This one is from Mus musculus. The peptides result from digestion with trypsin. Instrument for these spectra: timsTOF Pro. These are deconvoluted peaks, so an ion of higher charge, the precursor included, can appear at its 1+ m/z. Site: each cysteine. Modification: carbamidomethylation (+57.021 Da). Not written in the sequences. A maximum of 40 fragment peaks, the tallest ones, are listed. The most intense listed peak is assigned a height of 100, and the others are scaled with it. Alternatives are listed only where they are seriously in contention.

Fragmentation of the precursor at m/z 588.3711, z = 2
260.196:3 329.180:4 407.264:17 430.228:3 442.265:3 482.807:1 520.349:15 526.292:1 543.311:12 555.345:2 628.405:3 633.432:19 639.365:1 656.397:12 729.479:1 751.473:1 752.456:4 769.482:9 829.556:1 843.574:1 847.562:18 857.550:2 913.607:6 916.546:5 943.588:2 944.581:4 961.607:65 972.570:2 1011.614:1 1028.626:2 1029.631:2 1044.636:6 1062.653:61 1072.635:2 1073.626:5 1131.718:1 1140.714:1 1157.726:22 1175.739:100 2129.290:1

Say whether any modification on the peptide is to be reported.
Yes, this peptide has hydroxyisobutyrylation on K4.

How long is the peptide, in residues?
9 residues long.

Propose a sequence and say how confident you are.
1. ITNK[hydroxyisobutyryl]LIFLK, probability 0.90

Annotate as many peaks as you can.
y2	260.196
b3	329.180
y3	407.264
TNK[hydroxyisobutyryl] internal	430.228
NK[hydroxyisobutyryl]L internal	442.265
y4	520.349
b4	543.311
NK[hydroxyisobutyryl]LI internal	555.345
a5	628.405
y5	633.432
b5-17	639.365
b5	656.397
b6-18	751.473
b6-17	752.456
b6	769.482
y6	847.562
b7	916.546
y7-17	944.581
y7	961.607
b8-18	1011.614
b8	1029.631
y8-18	1044.636
y8	1062.653
prec	1175.739

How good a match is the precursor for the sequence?
The m/z calculates to 588.3735, so the error is -4.2 ppm.

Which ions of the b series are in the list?
b3, b4, b5, b6, b7 and b8.